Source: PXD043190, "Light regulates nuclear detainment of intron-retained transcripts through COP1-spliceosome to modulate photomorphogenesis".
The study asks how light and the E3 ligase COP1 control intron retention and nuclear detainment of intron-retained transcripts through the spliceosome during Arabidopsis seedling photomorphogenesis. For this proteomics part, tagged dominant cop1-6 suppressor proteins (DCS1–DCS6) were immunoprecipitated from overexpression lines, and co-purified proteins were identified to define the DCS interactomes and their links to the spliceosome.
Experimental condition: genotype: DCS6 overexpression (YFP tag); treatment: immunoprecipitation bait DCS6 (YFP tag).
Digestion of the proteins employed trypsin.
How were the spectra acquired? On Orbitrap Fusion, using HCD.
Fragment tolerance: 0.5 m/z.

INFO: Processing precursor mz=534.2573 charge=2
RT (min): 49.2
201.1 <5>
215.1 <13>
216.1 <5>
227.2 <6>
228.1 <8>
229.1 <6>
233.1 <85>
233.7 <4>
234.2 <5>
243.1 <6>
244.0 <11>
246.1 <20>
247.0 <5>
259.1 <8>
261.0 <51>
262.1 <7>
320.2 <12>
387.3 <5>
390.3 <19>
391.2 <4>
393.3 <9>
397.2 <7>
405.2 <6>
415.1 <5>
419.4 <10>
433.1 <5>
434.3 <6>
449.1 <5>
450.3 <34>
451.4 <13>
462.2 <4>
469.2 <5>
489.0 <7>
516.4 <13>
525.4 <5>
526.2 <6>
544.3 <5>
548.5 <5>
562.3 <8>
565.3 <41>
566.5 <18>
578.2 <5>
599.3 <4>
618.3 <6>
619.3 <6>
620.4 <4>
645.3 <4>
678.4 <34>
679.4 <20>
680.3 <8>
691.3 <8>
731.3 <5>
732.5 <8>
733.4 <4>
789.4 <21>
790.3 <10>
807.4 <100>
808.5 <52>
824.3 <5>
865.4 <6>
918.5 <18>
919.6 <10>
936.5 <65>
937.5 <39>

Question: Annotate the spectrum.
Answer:
- 246.1: y2 +VK
- 393.3: y3 +F
- 450.3: y4 +G
- 565.3: y5 +D
- 678.4: y6 +I
- 807.4: y7 +E
- 936.5: y8 +E
- 261.0: b2 +ME
- 390.3: b3 +E
- 618.3: b5 +ID
- 228.1: y2-H2O
- 789.4: y7-H2O
- 918.5: y8-H2O
- 243.1: b2-H2O
- 244.0: b2-NH3
- 233.1: a2
- 525.4: precursor-H2O++
- 391.2: b3 iso1
- 451.4: y4 iso1
- 566.5: y5 iso1
- 790.3: y7-H2O iso1
- 808.5: y7 iso1
- 919.6: y8-H2O iso1
- 937.5: y8 iso1

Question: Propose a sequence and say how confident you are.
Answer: MEEIDGFVK [99%]

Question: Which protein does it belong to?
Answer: NADH dehydrogenase [ubiquinone] 1 alpha subcomplex subunit 12 (At4g26965, Q8RXY1), residues 31 to 39.

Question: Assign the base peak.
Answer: The ion y7 gives the peak at m/z 807.4; it corresponds to the last 7 residues (EIDGFVK), charge 1+.

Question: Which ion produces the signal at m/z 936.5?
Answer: The identity of the m/z 936.5 peak is y8: the last 8 residues (EEIDGFVK), charge 1+.

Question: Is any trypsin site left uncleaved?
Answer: The peptide contains none.